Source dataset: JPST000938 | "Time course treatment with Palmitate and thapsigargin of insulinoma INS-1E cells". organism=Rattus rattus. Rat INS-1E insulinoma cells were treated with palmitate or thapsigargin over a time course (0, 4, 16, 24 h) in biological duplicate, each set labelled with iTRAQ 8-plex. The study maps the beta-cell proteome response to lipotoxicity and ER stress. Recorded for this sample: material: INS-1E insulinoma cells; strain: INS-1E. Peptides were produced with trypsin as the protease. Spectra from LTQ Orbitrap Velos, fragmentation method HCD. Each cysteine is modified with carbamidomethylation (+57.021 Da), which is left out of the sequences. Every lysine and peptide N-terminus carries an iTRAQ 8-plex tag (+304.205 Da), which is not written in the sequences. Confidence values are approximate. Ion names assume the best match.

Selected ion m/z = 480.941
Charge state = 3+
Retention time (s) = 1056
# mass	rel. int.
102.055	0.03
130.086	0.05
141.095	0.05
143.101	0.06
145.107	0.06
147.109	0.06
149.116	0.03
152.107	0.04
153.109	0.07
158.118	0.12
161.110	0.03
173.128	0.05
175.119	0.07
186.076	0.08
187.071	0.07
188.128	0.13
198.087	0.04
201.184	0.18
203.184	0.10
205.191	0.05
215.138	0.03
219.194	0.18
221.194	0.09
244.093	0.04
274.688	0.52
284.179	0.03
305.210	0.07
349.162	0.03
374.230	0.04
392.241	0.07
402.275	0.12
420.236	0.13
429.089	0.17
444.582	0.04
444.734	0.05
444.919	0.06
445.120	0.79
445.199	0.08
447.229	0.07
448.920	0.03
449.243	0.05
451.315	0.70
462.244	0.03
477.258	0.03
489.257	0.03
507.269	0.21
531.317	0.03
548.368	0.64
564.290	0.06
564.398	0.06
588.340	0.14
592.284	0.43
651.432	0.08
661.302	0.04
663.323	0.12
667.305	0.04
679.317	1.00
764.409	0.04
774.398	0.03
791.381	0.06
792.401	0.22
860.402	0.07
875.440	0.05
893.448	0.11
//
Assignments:
ion	m/z
y1 +R	175.119
y4 +ILF	548.368
y4++	274.688
b1 +D	420.236
b4 +QPF	792.401
b5 +T	893.448
y4-NH3	531.317
b4-H2O	774.398
b5-H2O	875.440
a1	392.241
whole tag	305.210
Proposed peptide: DQPFTILFR, 0.55 or MAAADEPK, 0.05 or something else, 0.40
More than one sequence is compatible with the scan.
Precursor neutral mass: 1439.801 Da